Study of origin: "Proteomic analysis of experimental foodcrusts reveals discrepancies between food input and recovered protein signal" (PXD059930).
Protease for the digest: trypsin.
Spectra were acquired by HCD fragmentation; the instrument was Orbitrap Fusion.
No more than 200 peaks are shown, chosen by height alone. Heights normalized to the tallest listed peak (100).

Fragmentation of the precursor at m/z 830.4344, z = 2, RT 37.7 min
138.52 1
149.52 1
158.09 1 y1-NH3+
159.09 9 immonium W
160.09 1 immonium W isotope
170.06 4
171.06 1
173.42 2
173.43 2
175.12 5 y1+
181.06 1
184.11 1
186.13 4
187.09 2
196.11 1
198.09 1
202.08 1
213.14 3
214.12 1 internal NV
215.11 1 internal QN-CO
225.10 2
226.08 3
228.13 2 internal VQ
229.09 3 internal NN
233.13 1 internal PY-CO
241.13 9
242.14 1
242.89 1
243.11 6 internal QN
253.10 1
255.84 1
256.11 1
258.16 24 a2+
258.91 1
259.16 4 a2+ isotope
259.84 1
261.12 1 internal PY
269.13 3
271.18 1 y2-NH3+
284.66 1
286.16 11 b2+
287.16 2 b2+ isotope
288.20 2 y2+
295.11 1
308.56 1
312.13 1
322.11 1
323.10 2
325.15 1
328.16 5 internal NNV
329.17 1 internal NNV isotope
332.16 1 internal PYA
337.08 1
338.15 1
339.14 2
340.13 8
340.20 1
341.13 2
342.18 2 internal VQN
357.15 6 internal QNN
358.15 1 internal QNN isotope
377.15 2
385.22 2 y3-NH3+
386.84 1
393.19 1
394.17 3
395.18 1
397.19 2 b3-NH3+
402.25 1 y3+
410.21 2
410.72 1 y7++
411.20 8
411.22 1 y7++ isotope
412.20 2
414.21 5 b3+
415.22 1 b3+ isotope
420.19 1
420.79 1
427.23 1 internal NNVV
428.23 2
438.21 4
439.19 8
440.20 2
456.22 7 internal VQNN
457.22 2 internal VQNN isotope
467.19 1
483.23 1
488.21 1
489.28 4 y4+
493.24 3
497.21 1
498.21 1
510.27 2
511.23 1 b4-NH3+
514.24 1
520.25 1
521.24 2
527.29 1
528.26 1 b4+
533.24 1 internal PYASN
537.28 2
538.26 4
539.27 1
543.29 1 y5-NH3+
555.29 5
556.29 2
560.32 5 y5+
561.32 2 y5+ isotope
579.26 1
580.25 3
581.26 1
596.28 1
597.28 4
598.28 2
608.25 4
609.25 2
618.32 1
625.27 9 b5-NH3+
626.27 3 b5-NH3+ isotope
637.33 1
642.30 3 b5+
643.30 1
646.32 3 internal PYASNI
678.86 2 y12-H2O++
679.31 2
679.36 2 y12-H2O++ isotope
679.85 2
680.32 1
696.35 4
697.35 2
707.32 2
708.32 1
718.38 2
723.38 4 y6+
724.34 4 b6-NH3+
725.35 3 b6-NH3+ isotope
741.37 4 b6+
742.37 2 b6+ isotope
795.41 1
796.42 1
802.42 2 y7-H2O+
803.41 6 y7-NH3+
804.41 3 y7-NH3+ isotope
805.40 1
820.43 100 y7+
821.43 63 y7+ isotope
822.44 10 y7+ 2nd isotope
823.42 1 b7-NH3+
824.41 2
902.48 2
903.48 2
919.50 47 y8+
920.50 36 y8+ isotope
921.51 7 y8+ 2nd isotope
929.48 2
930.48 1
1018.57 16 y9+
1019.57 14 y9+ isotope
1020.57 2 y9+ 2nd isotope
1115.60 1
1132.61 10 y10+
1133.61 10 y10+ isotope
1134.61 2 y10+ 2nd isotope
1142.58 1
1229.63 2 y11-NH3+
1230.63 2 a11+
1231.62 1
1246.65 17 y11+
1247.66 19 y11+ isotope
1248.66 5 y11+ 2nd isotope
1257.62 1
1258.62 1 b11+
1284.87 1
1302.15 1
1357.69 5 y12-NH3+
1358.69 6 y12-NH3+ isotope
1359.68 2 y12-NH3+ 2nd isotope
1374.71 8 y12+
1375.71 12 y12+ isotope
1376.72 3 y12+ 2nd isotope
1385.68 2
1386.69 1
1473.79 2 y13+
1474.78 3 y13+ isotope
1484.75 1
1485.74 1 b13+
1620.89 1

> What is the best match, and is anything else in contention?
WVQNNVVPYASNIR (firm)

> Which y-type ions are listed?
y1, y2, y3, y4, y5, y6, y7, y8, y9, y10, y11, y12 and y13.

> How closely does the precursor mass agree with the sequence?
We calculate m/z 830.4337, so the error is +0.8 ppm.